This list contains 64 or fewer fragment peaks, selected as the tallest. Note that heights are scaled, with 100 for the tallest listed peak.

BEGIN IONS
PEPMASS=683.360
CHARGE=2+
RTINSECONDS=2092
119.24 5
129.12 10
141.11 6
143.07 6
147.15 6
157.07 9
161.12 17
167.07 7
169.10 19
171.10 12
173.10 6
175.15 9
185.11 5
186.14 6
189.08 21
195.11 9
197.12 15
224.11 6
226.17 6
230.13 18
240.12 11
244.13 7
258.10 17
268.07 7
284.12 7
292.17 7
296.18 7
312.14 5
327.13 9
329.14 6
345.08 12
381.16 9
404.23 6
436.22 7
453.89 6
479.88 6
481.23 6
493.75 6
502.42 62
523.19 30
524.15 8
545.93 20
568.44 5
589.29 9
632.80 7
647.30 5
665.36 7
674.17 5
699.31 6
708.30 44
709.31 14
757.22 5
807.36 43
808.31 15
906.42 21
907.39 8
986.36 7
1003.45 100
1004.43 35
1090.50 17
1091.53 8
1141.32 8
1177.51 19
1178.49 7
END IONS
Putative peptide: TSSSPVVK[Carbamidomethyl]SFNR
Est. probability: 90%
Chemical formula: C58H96N18O20 | Theoretical neutral mass: 1364.7048 Da | Bonds covered: 10 of 11 | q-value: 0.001 | Order not fixed by the main ion series: F10-N11
Fragment assignments: {"157.07": "y1-H2O", "161.12": "a2", "171.10": "b2-H2O", "175.15": "y1", "189.08": "b2", "258.10": "b3-H2O", "345.08": "b4-H2O", "404.23": "y6²⁺", "436.22": "y3", "453.89": "y7²⁺", "502.42": "y8²⁺", "523.19": "y4", "524.15": "y4+i", "545.93": "y9²⁺", "589.29": "y10²⁺", "632.80": "y11²⁺", "708.30": "y5", "709.31": "y5+i", "807.36": "y6", "808.31": "y6+i", "906.42": "y7", "907.39": "y7+i", "1003.45": "y8", "1004.43": "y8+i", "1090.50": "y9", "1091.53": "y9+i", "1177.51": "y10", "1178.49": "y10+i"}

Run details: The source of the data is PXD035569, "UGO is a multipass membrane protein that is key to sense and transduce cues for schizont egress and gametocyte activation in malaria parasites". The specimen is from Plasmodium berghei ANKA. The sample: strain: ANKA; material: purified gametocytes; extract: co-immunoprecipitation, on-bead trypsin digest. Digest: trypsin. MS used: Orbitrap Fusion Lumos. Fragments were measured at unit resolution, so match them within 0.5 m/z.